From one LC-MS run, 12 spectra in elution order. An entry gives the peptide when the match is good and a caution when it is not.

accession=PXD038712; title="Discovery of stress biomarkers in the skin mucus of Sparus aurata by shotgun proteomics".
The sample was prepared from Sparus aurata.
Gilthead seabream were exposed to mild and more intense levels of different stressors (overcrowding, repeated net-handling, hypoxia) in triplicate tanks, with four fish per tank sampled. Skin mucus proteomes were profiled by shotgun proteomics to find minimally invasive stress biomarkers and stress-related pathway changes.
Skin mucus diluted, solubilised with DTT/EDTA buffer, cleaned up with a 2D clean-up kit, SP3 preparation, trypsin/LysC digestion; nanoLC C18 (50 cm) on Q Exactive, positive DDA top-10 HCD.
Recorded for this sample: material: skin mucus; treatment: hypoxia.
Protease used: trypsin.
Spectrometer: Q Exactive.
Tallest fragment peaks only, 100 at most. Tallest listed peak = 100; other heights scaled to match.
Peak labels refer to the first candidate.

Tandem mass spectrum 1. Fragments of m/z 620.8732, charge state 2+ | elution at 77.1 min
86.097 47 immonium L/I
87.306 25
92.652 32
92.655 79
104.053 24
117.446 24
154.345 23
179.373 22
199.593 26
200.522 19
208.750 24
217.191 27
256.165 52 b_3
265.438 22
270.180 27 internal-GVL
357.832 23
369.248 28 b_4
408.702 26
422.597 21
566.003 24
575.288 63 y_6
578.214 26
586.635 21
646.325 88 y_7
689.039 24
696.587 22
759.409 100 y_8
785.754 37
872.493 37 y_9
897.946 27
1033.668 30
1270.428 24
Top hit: VGVLLLAGGQGTR
Probability correct: 0.90
Calculated monoisotopic mass: 1239.7299 Da
Mass error: +1.6 ppm
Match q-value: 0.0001

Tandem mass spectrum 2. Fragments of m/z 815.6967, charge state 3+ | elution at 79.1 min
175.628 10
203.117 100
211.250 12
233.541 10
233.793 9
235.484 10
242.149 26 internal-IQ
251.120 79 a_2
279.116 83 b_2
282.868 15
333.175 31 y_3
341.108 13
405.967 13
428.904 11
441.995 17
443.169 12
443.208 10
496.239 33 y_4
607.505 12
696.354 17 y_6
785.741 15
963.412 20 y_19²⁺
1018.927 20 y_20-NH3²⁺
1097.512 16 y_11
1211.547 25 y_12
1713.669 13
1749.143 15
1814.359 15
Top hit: FMIQGGDFSNHNGTGGESIYGEK
Probability correct: 0.90
Calculated monoisotopic mass: 2444.0703 Da
Mass error: -0.8 ppm
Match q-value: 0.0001

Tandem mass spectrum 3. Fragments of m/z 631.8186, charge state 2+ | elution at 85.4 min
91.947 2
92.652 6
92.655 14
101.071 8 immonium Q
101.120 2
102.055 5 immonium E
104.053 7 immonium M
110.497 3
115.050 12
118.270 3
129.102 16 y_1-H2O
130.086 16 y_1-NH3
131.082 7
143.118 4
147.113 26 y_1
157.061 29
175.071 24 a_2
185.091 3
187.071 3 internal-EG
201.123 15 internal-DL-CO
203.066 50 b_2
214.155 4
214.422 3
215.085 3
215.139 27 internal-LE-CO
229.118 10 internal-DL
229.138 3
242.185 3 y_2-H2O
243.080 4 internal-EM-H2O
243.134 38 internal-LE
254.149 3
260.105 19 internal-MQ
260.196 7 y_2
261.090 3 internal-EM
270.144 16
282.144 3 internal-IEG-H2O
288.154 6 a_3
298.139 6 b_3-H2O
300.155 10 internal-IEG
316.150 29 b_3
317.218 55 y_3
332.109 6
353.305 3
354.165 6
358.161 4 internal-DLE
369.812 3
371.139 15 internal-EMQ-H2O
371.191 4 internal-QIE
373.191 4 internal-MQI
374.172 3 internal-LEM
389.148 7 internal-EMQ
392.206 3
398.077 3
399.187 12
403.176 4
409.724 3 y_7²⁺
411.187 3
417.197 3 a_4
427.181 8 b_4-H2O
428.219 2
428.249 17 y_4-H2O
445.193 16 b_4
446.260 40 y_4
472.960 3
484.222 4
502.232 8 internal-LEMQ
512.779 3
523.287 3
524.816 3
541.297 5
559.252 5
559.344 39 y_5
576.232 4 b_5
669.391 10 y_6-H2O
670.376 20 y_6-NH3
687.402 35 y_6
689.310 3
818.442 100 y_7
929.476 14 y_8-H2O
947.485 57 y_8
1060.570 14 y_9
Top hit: SDLEMQIEGLK
Probability correct: 0.99
Calculated monoisotopic mass: 1261.6224 Da
Mass error: +0.2 ppm
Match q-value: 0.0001

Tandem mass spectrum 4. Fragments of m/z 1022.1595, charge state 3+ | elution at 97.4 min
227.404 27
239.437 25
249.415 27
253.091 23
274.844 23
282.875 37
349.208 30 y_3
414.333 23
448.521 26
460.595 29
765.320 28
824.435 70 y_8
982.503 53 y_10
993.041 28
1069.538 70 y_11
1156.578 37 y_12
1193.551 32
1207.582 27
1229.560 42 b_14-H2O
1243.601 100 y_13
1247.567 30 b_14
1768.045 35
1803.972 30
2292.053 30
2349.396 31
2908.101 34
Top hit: LLDGEGGGSISSSSLSSSSLSSSSASTVTSTTK
Probability correct: 0.60

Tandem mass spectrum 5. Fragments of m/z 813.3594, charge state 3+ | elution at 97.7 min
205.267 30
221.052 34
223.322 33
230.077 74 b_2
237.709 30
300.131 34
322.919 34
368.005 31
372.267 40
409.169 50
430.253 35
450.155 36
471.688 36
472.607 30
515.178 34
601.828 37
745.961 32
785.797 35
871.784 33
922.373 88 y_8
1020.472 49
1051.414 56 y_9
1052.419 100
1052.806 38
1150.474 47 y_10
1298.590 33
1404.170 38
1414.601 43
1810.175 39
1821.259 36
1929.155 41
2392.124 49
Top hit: DNLTLWTSDNQVEGEDTEESR
Probability correct: 0.60

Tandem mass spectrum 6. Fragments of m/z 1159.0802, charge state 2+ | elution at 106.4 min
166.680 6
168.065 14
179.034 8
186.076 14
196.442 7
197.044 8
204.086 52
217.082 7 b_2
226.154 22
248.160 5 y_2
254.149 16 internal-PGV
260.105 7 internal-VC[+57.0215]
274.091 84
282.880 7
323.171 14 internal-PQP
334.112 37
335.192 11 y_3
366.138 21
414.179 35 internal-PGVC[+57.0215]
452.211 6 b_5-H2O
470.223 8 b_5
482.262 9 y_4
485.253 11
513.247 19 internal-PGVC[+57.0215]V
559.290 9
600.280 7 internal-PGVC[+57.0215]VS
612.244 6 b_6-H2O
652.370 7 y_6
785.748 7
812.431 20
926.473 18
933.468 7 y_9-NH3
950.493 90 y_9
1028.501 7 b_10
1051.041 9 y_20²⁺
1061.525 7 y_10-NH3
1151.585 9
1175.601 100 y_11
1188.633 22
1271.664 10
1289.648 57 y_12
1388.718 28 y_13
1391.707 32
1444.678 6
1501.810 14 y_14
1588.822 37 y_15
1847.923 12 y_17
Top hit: SEPGVC[+57.0215]VSLVNPQPSNGLFSTK
Probability correct: 0.99
Calculated monoisotopic mass: 2316.1420 Da
Mass error: +1.7 ppm
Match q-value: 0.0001

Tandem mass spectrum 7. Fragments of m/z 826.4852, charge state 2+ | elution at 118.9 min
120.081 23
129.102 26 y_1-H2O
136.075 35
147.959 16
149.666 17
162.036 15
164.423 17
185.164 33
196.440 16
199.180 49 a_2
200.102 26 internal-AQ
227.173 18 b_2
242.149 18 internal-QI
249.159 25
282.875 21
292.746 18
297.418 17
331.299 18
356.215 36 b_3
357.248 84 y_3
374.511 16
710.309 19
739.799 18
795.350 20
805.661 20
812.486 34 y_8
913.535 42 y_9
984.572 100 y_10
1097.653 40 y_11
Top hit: LLEAQIATGGIIDPLK
Probability correct: 0.90
Calculated monoisotopic mass: 1650.9556 Da
Mass error: +0.1 ppm
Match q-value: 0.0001

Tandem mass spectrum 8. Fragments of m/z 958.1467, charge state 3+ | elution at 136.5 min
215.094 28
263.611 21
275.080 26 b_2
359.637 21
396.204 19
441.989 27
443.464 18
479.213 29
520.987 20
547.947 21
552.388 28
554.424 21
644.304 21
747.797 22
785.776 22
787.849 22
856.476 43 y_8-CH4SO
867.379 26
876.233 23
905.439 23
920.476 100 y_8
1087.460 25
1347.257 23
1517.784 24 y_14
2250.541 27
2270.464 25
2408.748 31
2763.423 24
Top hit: NC[+57.0215]PEAVIC[+57.0215]IIANPVNSTVPITSEVM[+15.9949]K
Probability correct: 0.60

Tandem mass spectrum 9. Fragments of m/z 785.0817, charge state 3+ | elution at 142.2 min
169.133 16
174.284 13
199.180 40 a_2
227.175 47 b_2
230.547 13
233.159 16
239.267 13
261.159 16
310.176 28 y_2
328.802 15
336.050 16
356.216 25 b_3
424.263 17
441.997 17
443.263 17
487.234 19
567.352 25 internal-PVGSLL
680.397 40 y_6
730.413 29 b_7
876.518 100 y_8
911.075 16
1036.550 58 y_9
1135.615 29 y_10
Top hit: ILEVFGAGTAC[+57.0215]VVC[+57.0215]PVGSLLYK
Probability correct: 0.90
Calculated monoisotopic mass: 2352.2222 Da
Mass error: +0.5 ppm
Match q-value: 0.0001

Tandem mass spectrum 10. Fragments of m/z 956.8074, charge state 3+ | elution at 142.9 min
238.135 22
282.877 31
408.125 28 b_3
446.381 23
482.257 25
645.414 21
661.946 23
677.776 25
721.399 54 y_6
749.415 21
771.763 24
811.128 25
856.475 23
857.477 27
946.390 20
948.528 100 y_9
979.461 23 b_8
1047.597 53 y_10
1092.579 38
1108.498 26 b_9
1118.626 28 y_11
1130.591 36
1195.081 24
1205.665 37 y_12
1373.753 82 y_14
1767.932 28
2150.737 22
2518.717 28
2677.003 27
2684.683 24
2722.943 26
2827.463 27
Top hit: MM[+15.9949]EPVYLVEVQC[+57.0215]PASAVGGIYGVLNR
Probability correct: 0.55
Not ruled out: M[+15.9949]MEPVYLVEVQC[+57.0215]PASAVGGIYGVLNR, probability 0.30
The fragments leave the site open.

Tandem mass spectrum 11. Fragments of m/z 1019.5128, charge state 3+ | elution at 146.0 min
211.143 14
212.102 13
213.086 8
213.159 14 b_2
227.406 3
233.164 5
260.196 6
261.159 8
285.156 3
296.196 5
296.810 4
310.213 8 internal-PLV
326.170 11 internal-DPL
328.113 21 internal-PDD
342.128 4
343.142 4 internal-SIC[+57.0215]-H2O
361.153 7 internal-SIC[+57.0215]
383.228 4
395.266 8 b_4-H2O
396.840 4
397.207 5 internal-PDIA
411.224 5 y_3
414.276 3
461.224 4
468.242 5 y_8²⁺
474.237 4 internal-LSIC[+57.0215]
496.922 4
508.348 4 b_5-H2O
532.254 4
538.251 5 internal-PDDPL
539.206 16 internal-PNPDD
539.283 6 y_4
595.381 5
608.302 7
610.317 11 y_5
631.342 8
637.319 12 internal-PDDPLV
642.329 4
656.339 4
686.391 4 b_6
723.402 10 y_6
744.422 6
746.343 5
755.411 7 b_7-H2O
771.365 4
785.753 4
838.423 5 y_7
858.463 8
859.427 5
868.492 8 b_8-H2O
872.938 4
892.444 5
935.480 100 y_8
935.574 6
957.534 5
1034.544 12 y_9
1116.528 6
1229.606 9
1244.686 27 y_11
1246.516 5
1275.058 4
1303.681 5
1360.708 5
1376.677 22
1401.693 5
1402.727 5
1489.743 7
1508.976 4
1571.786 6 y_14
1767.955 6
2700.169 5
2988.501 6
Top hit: VLLSIC[+57.0215]SLLC[+57.0215]DPNPDDPLVPDIAQTYK
Probability correct: 0.90
Calculated monoisotopic mass: 3055.5246 Da
Mass error: -2.6 ppm
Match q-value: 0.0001

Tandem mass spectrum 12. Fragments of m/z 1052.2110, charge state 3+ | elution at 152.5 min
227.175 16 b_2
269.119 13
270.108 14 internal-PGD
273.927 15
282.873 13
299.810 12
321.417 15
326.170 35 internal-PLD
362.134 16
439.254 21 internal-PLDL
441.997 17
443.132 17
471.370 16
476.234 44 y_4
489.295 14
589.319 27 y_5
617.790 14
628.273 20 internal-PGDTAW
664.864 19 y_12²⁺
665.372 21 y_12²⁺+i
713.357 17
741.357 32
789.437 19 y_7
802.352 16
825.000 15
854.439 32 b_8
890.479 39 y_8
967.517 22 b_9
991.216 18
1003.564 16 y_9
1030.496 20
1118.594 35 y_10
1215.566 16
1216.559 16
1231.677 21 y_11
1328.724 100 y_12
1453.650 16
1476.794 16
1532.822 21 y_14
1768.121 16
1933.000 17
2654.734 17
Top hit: IIPGDTAWLLYDTYGFPLDLTSLIAEEK
Probability correct: 0.90
Calculated monoisotopic mass: 3153.6162 Da
Mass error: -1.6 ppm
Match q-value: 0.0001